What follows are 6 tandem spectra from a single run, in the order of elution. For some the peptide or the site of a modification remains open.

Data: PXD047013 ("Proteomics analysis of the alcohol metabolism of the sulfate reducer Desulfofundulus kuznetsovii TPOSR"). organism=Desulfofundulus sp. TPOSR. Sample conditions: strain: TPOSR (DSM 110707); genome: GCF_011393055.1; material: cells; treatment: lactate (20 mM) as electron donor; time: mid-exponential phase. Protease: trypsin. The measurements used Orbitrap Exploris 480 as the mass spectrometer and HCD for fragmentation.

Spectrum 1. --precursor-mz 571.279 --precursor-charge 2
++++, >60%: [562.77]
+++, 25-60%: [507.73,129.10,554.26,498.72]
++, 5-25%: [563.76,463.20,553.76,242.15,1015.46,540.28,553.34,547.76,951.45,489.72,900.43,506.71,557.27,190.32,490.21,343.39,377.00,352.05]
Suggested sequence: unidentified

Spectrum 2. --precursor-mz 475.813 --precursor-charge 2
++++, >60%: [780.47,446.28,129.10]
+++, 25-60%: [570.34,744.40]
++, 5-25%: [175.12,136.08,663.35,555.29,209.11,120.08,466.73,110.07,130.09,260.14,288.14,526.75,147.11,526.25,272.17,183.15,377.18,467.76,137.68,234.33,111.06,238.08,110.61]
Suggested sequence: no reliable match

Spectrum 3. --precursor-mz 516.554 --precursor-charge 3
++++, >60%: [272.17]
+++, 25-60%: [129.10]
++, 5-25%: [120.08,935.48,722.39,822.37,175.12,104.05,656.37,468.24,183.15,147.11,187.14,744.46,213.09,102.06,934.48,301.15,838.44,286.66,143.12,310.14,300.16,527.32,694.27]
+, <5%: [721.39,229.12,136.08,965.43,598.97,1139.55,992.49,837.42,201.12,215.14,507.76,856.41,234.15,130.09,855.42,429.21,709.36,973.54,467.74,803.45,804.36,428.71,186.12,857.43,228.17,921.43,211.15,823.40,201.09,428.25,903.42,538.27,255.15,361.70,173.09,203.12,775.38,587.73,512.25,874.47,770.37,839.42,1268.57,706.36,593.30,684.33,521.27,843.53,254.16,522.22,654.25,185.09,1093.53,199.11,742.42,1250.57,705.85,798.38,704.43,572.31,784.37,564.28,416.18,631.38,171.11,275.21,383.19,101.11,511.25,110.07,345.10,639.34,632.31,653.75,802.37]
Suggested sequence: unknown
Some peaks fit a peptide that may have been co-isolated: KVEAVEFAVKYDDGKDPR/4 at m/z 517.27, with y1 175.12, b2 228.17, y2 272.17, b4 428.25, b5 527.32, y7 802.37, b8 874.47, y8 965.43, b9 973.54, y9 1093.53

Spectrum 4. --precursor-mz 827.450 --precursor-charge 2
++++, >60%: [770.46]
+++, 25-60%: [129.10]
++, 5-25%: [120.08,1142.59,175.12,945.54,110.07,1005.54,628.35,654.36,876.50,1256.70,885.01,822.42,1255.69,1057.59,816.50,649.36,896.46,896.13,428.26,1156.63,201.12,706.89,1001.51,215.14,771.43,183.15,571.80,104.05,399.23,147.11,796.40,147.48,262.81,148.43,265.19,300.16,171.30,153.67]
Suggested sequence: IEGVLHEFSTIPGVR - 85%
Labelled peaks:
y1 175.12
y4 428.26
y8 876.50
y9 1005.54
y10 1142.59
y10++ 571.80
y11 1255.69
y11++ 628.35
b3 300.16
b4 399.23
b6 649.36
a2 215.14
imm(H) 110.07
imm(F) 120.08

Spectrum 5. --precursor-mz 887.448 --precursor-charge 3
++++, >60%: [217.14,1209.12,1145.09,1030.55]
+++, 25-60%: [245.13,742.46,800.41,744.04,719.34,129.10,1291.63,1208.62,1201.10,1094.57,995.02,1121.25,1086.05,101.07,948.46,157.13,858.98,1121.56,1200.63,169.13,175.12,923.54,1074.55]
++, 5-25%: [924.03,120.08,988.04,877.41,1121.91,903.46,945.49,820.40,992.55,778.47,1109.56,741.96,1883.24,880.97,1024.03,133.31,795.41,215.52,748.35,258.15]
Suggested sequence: no confident match

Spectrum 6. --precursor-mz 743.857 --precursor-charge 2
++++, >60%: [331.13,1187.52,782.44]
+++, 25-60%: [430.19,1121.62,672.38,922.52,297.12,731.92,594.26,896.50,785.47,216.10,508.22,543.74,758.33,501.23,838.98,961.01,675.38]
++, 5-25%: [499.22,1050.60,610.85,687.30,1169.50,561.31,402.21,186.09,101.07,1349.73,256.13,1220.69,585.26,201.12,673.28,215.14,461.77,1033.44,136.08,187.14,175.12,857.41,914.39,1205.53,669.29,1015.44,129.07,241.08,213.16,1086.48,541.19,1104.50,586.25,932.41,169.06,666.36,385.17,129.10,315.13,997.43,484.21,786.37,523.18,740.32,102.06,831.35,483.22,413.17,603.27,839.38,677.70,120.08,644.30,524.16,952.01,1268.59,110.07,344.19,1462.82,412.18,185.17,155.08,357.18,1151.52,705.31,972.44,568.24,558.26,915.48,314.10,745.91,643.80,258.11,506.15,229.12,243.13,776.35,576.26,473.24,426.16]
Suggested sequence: unknown